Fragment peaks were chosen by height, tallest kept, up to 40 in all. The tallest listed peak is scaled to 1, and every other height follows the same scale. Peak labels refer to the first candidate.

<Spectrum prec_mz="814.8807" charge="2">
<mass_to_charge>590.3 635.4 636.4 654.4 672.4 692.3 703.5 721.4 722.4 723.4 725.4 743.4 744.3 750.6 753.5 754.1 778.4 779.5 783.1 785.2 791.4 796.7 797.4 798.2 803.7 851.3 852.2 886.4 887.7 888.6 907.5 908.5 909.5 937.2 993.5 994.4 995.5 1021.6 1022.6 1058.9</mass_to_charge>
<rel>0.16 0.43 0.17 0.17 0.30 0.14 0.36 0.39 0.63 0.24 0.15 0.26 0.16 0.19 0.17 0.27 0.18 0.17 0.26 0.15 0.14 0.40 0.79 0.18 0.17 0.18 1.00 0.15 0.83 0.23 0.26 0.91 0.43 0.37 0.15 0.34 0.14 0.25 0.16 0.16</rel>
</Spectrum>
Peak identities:
590.3	b5-H2O
635.4	y5
636.4	y5 13C
703.5	b6-H2O
721.4	b6
722.4	y6
723.4	y6 13C
778.4	b7
851.3	y7
907.5	b8
908.5	y8
909.5	y8 13C
994.4	b9
995.5	b9 13C
1021.6	y9
1022.6	y9 13C
Top candidate: DMLTFLGESPDTFR, probability 90%
Modified residues: none
Chemical formula: C72H109N17O24S
Monoisotopic mass: 1627.7552 Da
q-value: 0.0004
Protein: Sulfotransferase (CHLRE_16g659100v5, A0A2K3CTE3)
Position in protein: 370-383
Neutral mass: 1627.747 Da

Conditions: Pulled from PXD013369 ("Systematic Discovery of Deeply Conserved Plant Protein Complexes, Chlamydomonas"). The biological source of the sample is Chlamydomonas reinhardtii. Recorded for this sample: run type: fraction series; strain: UTEX 2337 (cell wall-less); material: whole cells; extract: nuclear extract (CelLytic PN kit); method: size exclusion fractionation (BioSep-SEC-s4000), Orbitrap Fusion; fraction: 34. Digestion was done with trypsin. Expect fragment mass errors of up to 0.5 m/z.